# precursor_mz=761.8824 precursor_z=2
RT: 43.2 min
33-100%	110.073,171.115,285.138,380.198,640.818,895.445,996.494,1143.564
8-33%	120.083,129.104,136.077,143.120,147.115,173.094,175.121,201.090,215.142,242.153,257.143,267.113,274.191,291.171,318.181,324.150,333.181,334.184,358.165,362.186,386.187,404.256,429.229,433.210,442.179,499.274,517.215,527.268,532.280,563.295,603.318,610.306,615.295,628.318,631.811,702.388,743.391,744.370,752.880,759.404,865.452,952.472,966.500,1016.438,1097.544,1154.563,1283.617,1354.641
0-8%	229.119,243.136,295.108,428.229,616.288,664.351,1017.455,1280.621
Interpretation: LEHFTPTYMVER
Certainty: confident
Close rivals: none
Elemental formula: C69H103N17O20S; Calculated mass: 1521.7286 Da; Mass error: +14.2 ppm; Intensity explained: 56%; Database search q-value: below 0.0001; Measured neutral mass: 1521.750 Da; Order taken from the database: L1-E2, P6-V10
Peak identities: y(7)+ 895.45; y(8)+ 996.49; b(3)+ 380.20; y(9)+ 1143.56; y(10)++ 640.82; H immonium 110.07; internal-HF 285.14; y(1)+ 175.12; b(5)+ 628.32; b(4)+ 527.27; y(10)-H2O++ 631.81; internal-HF-CO 257.14; a(4)+ 499.27; internal-EH 267.11; b(3)-H2O+ 362.19; internal-HFT 386.19; prec-H2O++ 752.88; F immonium 120.08; a(2)+ 215.14; Y immonium 136.08; b(10)++ 610.31; b(2)+ 243.14; y(10)+ 1280.62; internal-VE 229.12
Further peaks fit a co-eluting peptide: VAAEGMTYVAVDGNK (2+), giving y(1)+ 147.12; b(2)+ 171.12; b(3)+ 242.15; y(3)+ 318.18; y(4)+ 433.21; y(5)+ 532.28; y(6)+ 603.32; y(7)+ 702.39; y(8)+ 865.45; y(9)+ 966.50; y(10)+ 1097.54; y(11)+ 1154.56; y(12)+ 1283.62; y(13)+ 1354.64

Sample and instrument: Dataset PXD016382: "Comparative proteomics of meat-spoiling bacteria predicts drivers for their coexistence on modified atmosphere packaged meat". Recorded for this sample: material: bacterial cells; medium: meat simulation medium; time: exponential growth phase. Protease for the digest: trypsin. The mass spectrometer used was Q Exactive HF-X, with HCD as the fragmentation method.